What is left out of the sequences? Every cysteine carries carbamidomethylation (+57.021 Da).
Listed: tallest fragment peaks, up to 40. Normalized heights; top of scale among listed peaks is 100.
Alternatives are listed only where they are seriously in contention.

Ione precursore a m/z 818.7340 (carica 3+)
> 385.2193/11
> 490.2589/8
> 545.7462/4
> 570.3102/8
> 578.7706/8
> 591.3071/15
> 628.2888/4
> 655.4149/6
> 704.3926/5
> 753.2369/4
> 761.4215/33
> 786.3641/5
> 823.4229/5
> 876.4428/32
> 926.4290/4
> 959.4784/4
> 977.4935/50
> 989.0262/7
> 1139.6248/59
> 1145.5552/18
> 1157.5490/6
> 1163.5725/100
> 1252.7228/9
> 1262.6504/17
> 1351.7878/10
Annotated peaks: 1163.5725 y10; 977.4935 y9; 761.4215 y7; 876.4428 y8; 1145.5552 y10-H2O; 1262.6504 y11; 591.3071 y5; 385.2193 y3-H2O; 490.2589 y4; 786.3641 b9-H2O; 704.3926 y6; 959.4784 y9-H2O; 628.2888 b7-H2O
Candidate sequences:
* VAAESSTGTWTTVWTDGLTSLDR (90%)
Modifications: none
Elemental formula: C106H164N28O39
Cleavages seen: 8 of 22
Precursor neutral mass: 2453.180 Da

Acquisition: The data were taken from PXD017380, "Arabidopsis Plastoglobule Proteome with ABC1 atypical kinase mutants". The sample analysed here came from Arabidopsis thaliana. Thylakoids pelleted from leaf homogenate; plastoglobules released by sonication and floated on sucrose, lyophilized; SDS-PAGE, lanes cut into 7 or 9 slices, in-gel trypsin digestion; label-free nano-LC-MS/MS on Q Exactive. Experimental condition: strain: Col-0; time: 2.5 weeks growth; medium: soil, 16 hour photoperiod. Peptides were produced with trypsin as the protease. The data come from Q Exactive.